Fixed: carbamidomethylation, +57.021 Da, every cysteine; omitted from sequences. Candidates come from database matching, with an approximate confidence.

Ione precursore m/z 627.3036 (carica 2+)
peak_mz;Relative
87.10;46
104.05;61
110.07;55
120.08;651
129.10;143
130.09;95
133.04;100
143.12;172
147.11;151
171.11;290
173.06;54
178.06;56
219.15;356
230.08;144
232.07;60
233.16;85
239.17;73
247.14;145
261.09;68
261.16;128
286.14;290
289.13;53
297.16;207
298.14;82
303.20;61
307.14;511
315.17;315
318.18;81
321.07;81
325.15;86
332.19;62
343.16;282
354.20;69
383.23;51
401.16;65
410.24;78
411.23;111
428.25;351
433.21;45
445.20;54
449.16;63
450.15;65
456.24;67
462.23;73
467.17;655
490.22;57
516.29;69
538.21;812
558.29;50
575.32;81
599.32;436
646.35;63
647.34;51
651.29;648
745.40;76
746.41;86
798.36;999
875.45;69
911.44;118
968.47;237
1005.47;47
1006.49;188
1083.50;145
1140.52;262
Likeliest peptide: LGDGLFLACCK (confidence 0.99)
Modifications: only the fixed ones
Formula: C54H88N14O16S2
Theoretical neutral mass: 1252.5944 Da
Error: -1.4 ppm
Bond coverage: 10 of 10
Neutral mass: 1252.593 Da
Assigned peaks: [(147.11, "y1"), (307.14, "y2"), (467.17, "y3"), (538.21, "y4"), (651.29, "y5"), (798.36, "y6"), (911.44, "y7"), (968.47, "y8"), (1083.50, "y9"), (1140.52, "y10"), (171.11, "b2"), (286.14, "b3"), (343.16, "b4"), (456.24, "b5"), (129.10, "y1-H2O"), (130.09, "y1-NH3"), (289.13, "y2-H2O"), (449.16, "y3-H2O"), (450.15, "y3-NH3"), (325.15, "b4-H2O"), (143.12, "a2"), (315.17, "a4"), (428.25, "a5"), (173.06, "internal GD"), (230.08, "internal GDG"), (232.07, "internal AC"), (233.16, "internal LF-CO"), (261.16, "internal LF"), (318.18, "internal GLF"), (321.07, "internal CC"), (332.19, "internal FLA"), (433.21, "internal DGLF"), (120.08, "imm(F)"), (133.04, "imm(C(cam))")]

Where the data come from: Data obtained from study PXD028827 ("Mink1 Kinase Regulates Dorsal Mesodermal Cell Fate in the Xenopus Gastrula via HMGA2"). Species: Xenopus tropicalis. Recorded for this sample: material: whole embryo lysate, soluble fraction; genotype: mink1 crispant; treatment: Cas9 with mink1 sgRNA injection; time: stage 12. MS/MS acquired on LTQ Orbitrap Elite.